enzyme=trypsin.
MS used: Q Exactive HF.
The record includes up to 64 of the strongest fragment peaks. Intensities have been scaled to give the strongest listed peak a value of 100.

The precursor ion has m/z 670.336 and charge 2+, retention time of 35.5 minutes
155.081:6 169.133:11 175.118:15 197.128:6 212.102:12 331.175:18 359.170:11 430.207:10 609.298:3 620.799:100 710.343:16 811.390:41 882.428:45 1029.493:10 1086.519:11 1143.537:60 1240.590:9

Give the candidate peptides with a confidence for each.
  VPGGFATTAEAYR, firm, 99%

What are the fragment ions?
PG internal 155.081
a2 169.133
y1 175.118
b2 197.128
PGG internal 212.102
PGGF internal 359.170
PGGFA internal 430.207
y5 609.298
y12 2+ 620.799
y6 710.343
y7 811.390
y8 882.428
y9 1029.493
y10 1086.519
y11 1143.537
y12 1240.590

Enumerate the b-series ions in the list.
b2.

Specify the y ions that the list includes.
y1, y5, y6, y7, y8, y9, y10, y11 and y12.